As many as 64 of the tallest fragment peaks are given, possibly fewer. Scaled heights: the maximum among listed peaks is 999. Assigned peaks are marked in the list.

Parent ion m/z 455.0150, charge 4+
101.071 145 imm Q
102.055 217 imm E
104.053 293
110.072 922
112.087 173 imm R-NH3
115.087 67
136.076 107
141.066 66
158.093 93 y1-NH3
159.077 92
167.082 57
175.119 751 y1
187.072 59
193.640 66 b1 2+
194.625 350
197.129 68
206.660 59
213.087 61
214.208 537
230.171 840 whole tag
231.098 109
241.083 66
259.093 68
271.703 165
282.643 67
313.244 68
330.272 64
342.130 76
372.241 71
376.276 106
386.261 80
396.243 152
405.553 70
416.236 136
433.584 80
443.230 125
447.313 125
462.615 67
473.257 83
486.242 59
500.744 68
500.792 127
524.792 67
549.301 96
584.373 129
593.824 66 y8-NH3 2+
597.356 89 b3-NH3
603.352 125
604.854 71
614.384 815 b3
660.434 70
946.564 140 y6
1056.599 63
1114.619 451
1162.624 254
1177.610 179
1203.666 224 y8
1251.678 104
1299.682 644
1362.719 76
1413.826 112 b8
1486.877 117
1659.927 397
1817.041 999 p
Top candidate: (tmt)-RLDQEK(tmt)GQTQR
Probability correct: 0.98
Lower-ranked matches: none
Elemental formula: C70[13C]8H135N23[15N]2O24 | Precursor error: -0.7 ppm | Cleavages seen: 5 of 10 | Precursor neutral mass: 1816.031 Da | Order not fixed by the main ion series: L2-D3, Q4-E5, K6-Q8, T9-Q10

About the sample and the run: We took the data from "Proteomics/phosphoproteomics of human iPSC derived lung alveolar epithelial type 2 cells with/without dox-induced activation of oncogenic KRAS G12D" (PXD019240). Organism of origin: Homo sapiens. Proteolysis: trypsin. Data acquired on Q Exactive HF-X. Fragment peaks have been charge-reduced to 1+ wherever their charge could be determined.